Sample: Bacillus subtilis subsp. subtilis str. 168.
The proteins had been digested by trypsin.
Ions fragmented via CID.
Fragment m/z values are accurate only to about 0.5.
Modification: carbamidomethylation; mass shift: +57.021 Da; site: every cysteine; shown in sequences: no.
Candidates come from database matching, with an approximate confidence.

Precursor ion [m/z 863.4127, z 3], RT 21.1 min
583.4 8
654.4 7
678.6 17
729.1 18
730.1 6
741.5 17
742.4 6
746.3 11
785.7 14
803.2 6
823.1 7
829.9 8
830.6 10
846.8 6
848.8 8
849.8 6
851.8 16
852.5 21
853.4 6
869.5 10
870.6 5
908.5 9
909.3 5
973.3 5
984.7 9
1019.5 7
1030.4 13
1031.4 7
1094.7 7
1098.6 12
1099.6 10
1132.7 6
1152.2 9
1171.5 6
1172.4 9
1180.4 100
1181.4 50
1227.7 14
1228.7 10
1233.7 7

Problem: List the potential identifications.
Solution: TKGNENEVFLTKENDQSASYSAR [firm]

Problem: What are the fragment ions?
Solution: y5 583.4, y6 654.4, y12++ 678.6, y13++ 729.1, y7 741.5, y7 iso1 742.4, b13++ 746.3, y14++ 785.7, b14++ 803.2, y22+++ 829.9, y8-NH3 852.5, y8-NH3 iso1 853.4, y8 869.5, y8 iso1 870.6, y16++ 908.5, y17++ 973.3, y9 984.7, b9 1019.5, y18++ 1030.4, y19++ 1094.7, y10 1098.6, y10 iso1 1099.6, b10 1132.7, b21++ 1172.4, y21++ 1180.4, y11 1227.7, y11 iso1 1228.7, b11 1233.7